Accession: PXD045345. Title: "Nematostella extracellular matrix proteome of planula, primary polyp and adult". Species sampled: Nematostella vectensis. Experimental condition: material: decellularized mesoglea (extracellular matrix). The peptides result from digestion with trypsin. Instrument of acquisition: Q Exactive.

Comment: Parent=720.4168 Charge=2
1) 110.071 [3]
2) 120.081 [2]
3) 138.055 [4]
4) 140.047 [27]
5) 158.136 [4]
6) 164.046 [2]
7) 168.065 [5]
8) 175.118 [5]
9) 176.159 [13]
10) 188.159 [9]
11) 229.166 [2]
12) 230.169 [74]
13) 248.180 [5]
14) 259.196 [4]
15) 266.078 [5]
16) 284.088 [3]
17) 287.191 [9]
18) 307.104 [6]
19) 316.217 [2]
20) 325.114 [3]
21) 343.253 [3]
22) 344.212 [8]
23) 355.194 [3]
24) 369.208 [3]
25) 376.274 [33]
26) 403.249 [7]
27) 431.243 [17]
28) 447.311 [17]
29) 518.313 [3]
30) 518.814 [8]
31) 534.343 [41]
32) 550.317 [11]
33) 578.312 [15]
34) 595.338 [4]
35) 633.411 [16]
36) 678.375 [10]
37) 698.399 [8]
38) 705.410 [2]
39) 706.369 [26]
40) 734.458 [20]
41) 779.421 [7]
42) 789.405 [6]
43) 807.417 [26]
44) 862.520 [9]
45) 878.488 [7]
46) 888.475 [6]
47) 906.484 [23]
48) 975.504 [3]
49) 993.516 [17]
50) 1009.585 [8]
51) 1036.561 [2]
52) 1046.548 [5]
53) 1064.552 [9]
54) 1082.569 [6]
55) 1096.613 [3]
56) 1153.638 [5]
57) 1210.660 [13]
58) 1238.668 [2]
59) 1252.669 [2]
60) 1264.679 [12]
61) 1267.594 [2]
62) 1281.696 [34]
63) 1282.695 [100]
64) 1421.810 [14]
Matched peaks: 376.274 y1 | 447.311 y2 | 534.343 y3 | 633.411 y4 | 734.458 y5 | 862.520 y6 | 1009.585 y7 | 1096.613 y8 | 1153.638 y9 | 287.191 b1 | 344.212 b2 | 431.243 b3 | 578.312 b4 | 706.369 b5 | 807.417 b6 | 906.484 b7 | 993.516 b8 | 1064.552 b9 | 789.405 b6-H2O | 888.475 b7-H2O | 975.504 b8-H2O | 1046.548 b9-H2O | 259.196 a1 | 316.217 a2 | 403.249 a3 | 550.317 a4 | 678.375 a5 | 779.421 a6 | 878.488 a7 | 1036.561 a9 | 120.081 F immonium | 230.169 whole tag
Candidates: {"(+229.16)-GGSFQTVSAK(+229.16)": "99%"}
PTMs: a TMT 6/10/11-plex tag on the N-terminus and a TMT 6/10/11-plex tag on K10 | Monoisotopic mass: 1438.8186 Da | Explained intensity: 59% | Cleavages seen: 9 of 9 | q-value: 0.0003 | Protein match: Myosin motor domain-containing protein (NEMVEDRAFT_v1g4553, A7RUF9) | Species: Nematostella vectensis | Observed mass: 1438.819 Da | Order not shown by the fragments: none